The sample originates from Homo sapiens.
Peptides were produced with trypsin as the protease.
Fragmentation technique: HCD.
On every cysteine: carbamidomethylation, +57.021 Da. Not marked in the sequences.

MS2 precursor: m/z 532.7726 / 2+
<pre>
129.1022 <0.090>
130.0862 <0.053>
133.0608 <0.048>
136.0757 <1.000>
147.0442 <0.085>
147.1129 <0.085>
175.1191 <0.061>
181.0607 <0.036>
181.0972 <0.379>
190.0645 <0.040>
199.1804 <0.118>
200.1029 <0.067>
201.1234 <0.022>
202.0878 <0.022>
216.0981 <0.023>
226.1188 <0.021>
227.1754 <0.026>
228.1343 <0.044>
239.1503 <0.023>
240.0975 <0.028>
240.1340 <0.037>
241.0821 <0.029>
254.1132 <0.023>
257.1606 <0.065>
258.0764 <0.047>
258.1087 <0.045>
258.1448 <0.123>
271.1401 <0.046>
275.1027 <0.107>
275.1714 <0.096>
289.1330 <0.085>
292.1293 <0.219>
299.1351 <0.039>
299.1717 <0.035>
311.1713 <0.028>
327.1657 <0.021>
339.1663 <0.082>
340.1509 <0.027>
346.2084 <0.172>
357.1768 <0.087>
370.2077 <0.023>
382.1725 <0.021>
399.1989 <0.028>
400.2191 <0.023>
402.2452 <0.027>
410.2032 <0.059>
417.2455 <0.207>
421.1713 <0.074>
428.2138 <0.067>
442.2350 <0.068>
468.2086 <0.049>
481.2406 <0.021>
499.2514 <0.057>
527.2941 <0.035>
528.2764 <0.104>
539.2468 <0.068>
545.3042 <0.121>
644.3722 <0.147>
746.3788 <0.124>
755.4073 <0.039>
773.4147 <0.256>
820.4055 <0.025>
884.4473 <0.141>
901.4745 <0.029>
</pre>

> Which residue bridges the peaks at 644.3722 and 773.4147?
Delta = 129.0425; match: glutamate (E) (residue mass 129.0426).

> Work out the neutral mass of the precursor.
From (m/z − 1.00728) × 2 we get 1063.531 Da.

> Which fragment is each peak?
y1 +K at 147.1129 | y2 +Q at 275.1714 | y3 +A at 346.2084 | y4 +A at 417.2455 | y5 +Q at 545.3042 | y6 +V at 644.3722 | y7 +E at 773.4147 | y8 +Q at 901.4745 | b2 +YQ at 292.1293 | b3 +E at 421.1713 | y1-H2O at 129.1022 | y1-NH3 at 130.0862 | y2-H2O at 257.1606 | y2-NH3 at 258.1448 | y4-NH3 at 400.2191 | y5-NH3 at 528.2764 | y7-H2O at 755.4073 | y8-NH3 at 884.4473 | y8-H2O^2 at 442.2350 | b2-NH3 at 275.1027 | QA internal at 200.1029 | VQ internal at 228.1343 | QE-H2O internal at 240.0975 | QE internal at 258.1087 | QAA internal at 271.1401 | VQA internal at 299.1717 | QEV-H2O internal at 339.1663 | QEV internal at 357.1768 | VQAA internal at 370.2077 | QAAQ internal at 399.1989 | EVQA internal at 428.2138 | Imm-Y at 136.0757

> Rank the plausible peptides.
YQEVQAAQK
Est. probability: 0.99
Could also be: -

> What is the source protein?
Laminin subunit gamma-3 (LAMC3, Q9Y6N6), residues 1211 to 1219.

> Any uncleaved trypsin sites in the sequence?
Count: 0.

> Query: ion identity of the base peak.
The m/z 136.0757 peak is Imm-Y, meaning the immonium ion of tyrosine.